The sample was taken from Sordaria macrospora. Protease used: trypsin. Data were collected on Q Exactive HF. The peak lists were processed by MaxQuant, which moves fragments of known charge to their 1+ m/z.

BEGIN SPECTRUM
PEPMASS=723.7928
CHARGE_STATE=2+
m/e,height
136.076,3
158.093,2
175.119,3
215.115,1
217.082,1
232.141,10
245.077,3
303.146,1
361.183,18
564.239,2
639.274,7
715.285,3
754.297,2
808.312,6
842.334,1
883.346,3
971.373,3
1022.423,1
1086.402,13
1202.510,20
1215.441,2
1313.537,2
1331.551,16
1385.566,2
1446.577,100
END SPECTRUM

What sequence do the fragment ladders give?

The precursor sits at m/z 723.7928 with charge 2+, so the neutral mass is 1445.571 Da.

Reading the y ions from the C-terminus, with water plus a proton (19.018) as the start:
y1 175.119: +156.101 = R
y2 232.141: +57.022 = G
y3 361.183: +129.042 = E
y5 639.274: +278.091 = a gap, perhaps D + Y, or F + M, or M + M(+15.99)
y6 754.297: +115.023 = D
y7 883.346: +129.049 = E
y9 1202.510: +319.164 = a gap, perhaps R + Y
y10 1331.551: +129.041 = E
Whole peptide (MH+) minus the last y ion: 115.03 = D

The b series goes from the N-terminus, and its starting value is a proton (1.007):
b2 245.077: +244.070 = a gap, perhaps D + E, or M(+15.99) + P
b4 564.239: +319.162 = a gap, perhaps R + Y
b6 808.312: +244.073 = a gap, perhaps D + E, or M(+15.99) + P
b7 971.373: +163.061 = Y
b8 1086.402: +115.029 = D
b9 1215.441: +129.039 = E
Step from the last b ion to MH+ less water: 213.13 = a gap, perhaps G + R, or N + V

Result: DE<319.162>EDYDEGR, incomplete where a mass is shown.

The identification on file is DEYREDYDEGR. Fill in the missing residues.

319.162 Da is YR, whose residues add up to 319.164.
Total: 1445.570 Da calculated, 1445.571 Da from the precursor.

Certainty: almost certain
Matched peaks: [(136.076, "imm(Y)"), (158.093, "y1-NH3"), (175.119, "y1"), (215.115, "y2-NH3"), (217.082, "a2"), (232.141, "y2"), (245.077, "b2"), (361.183, "y3"), (564.239, "b4"), (639.274, "y5"), (715.285, "precursor-NH3++"), (754.297, "y6"), (808.312, "b6"), (883.346, "y7"), (971.373, "b7"), (1022.423, "y8-NH3"), (1086.402, "b8"), (1202.510, "y9"), (1215.441, "b9"), (1313.537, "y10-H2O"), (1331.551, "y10"), (1446.577, "precursor")]